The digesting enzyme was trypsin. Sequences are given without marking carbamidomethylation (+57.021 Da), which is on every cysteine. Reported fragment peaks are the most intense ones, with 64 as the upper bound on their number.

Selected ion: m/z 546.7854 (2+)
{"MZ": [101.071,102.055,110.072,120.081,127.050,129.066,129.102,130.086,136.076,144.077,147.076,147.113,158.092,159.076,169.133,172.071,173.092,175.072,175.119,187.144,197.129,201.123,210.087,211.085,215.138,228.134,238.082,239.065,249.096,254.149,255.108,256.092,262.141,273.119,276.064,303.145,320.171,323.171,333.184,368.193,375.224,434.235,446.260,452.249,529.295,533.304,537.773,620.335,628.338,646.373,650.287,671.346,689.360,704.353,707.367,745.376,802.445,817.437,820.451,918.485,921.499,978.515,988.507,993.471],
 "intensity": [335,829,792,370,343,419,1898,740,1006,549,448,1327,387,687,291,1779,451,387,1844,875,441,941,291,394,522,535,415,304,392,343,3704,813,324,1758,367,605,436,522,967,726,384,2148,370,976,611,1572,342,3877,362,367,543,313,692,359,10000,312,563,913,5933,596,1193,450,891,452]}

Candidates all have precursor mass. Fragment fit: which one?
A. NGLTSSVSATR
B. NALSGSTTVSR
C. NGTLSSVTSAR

Choice C (NGTLSSVTSAR).

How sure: confident, 99%
Peak labels: {"707.367": "y7", "820.451": "y8", "620.335": "y6", "255.108": "b3-H2O", "434.235": "y4", "175.119": "y1", "172.071": "b2", "273.119": "b3", "533.304": "y5", "921.499": "y9", "452.249": "y9-H2O^2+", "333.184": "y3", "201.123": "int(LS)", "187.144": "int(TL-CO)", "256.092": "b3-NH3", "368.193": "b4-H2O", "689.360": "y7-H2O", "159.076": "int(GT)", "802.445": "y8-H2O", "144.077": "a2", "215.138": "int(TL)", "978.515": "y10", "147.076": "int(SS-CO)", "197.129": "int(TL-H2O)", "175.072": "int(SS)", "158.092": "y1-NH3"}